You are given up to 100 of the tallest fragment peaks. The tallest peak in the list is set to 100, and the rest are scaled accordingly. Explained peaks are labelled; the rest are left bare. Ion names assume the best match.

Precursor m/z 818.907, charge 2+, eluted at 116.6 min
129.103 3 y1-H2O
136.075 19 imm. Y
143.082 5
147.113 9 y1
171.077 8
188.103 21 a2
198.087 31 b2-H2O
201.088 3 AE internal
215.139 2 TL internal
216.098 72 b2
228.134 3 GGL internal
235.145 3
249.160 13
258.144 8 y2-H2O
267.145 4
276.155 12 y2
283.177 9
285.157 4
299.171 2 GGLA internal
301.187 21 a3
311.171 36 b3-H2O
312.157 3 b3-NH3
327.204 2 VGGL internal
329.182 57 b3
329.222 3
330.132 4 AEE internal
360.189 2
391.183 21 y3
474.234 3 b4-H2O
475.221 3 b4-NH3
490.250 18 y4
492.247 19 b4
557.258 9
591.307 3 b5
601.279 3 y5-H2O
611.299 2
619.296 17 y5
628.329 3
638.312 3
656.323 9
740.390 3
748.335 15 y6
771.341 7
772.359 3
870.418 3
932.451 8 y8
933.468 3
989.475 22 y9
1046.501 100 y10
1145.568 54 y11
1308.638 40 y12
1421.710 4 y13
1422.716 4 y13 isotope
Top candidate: NTLYVGGLAEEVDEK [0.99]
Explained intensity: 87%
Bond coverage: 12 of 14

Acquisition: The protein sample was treated with trypsin for digestion. MS/MS acquired on Q Exactive.